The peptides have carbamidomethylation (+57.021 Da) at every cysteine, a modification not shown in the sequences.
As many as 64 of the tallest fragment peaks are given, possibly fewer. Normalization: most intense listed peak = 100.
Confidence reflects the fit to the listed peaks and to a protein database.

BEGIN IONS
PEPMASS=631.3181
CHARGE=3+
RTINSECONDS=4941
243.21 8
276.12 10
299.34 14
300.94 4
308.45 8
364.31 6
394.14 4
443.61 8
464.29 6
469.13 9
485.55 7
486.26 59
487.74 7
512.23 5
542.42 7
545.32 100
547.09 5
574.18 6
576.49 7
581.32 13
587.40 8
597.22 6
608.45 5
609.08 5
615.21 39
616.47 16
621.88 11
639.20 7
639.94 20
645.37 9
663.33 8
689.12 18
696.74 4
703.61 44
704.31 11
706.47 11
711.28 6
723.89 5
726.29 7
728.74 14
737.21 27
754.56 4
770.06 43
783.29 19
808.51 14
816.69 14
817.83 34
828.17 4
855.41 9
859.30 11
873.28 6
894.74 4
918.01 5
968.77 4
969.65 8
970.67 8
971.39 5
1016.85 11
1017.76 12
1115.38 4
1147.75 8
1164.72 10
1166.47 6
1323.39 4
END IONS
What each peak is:
y4: 486.26
y5 +E: 615.21
y5++: 308.45
y6 +L: 728.74
y11++: 689.12
y13++ +PC: 817.83
b5: 645.37
b8 +PFK: 1017.76
b9 +F: 1164.72
b11++ +LE: 703.61
Best match: [Gln->pyro-Glu]-QFPCEPFKFLEPTLR
P(correct): 90%
PTMs: cyclisation to pyroglutamate on the N-terminus | Precursor error: -0.7 ppm | Intensity explained: 30% | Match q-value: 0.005 | Protein: Aspartate--tRNA ligase, cytoplasmic (DARS1, P14868)

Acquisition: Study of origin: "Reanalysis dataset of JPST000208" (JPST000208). Sample from Homo sapiens. Experimental condition: material: cultured cells; health: colorectal cancer; mixed cell lines: SW480 (non-metastatic) and SW620 (metastatic). Peptides were generated by digestion with trypsin. Spectrometer: LTQ Orbitrap Velos. Low-resolution MS/MS; allow 0.5 m/z on fragment masses.